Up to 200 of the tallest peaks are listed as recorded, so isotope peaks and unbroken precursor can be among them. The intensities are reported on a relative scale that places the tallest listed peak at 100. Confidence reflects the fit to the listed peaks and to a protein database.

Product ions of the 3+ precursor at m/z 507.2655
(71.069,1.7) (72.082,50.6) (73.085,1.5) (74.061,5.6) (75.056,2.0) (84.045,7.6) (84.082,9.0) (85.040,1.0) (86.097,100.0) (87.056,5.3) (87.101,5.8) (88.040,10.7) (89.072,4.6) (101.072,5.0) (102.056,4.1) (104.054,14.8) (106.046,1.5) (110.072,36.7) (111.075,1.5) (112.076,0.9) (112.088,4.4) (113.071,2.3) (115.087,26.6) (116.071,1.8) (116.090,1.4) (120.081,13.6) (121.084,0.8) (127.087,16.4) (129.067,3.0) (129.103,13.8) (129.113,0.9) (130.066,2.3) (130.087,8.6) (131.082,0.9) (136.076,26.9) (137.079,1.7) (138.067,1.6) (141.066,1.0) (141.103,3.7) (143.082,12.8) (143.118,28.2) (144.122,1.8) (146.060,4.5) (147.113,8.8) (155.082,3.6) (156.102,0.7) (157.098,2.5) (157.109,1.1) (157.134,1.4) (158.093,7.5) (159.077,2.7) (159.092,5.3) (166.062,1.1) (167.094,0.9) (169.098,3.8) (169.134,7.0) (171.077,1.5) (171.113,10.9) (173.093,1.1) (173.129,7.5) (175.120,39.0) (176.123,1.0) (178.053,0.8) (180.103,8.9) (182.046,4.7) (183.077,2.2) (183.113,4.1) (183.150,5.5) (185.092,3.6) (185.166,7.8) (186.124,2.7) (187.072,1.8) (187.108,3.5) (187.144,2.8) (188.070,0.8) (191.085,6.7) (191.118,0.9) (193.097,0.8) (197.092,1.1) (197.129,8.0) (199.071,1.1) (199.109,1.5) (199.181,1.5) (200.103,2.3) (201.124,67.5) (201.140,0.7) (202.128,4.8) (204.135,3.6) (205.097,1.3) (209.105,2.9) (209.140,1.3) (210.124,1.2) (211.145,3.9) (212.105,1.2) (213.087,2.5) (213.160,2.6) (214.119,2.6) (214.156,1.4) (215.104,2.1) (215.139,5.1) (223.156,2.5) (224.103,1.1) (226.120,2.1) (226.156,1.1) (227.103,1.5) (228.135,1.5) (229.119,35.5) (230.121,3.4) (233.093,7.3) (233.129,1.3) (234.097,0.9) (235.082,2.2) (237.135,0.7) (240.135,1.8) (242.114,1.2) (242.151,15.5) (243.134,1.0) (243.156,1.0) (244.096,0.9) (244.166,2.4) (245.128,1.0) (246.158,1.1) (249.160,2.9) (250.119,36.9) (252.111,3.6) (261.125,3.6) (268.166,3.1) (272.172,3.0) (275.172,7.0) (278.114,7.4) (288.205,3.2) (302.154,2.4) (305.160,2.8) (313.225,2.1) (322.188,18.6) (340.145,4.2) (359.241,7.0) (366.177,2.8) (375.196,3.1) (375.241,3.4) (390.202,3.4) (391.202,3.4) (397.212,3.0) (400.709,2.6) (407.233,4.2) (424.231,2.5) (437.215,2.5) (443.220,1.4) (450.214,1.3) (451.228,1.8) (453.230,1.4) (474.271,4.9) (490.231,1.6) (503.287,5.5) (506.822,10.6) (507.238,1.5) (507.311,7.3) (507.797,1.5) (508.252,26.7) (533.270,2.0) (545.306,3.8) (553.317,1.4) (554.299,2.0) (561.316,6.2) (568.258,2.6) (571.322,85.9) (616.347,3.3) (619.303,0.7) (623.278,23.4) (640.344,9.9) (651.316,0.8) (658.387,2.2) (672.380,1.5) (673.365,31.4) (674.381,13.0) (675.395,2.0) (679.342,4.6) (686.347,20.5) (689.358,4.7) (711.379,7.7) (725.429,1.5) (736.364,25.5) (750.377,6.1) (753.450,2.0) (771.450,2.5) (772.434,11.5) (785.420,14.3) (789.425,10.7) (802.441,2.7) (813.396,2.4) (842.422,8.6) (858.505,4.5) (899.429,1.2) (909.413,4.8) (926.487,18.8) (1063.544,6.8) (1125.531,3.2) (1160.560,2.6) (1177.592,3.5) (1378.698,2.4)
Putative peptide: AASLNHHDLWSLR (99%)
PTMs: none | Calculated mass: 1518.7692 Da | Precursor mass error: +3.6 ppm | Matched intensity: 23% | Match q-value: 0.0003 | Protein match: Alcohol dehydrogenase (SRIMR7_13025, A0ABY3YYF3) | Residues: 39-51
Marked peaks: [(86.097, "immonium L/I"), (87.056, "immonium N"), (87.101, "immonium L/I isotope"), (88.040, "immonium D"), (110.072, "immonium H"), (111.075, "immonium H isotope"), (112.088, "immonium R-17"), (115.087, "a2"), (116.090, "a2 isotope"), (129.113, "immonium R"), (143.082, "b2"), (157.109, "y1-18"), (158.093, "y1-17"), (159.092, "immonium W"), (175.120, "y1"), (176.123, "y1 isotope"), (212.105, "b3-18"), (288.205, "y2"), (366.177, "int. HDL"), (375.241, "y3"), (561.316, "y4"), (689.358, "y11^2+"), (789.425, "y6"), (926.487, "y7"), (1063.544, "y8"), (1160.560, "y9-17"), (1177.592, "y9")]

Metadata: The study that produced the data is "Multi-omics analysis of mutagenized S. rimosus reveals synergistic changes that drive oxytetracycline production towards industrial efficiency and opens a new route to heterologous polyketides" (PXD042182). Source organism: Streptomyces rimosus subsp. rimosus. Experimental condition: material: cells. Peptides were produced with trypsin as the protease. Measured on Q Exactive HF. Fragment peaks have been charge-reduced to 1+ wherever their charge could be determined.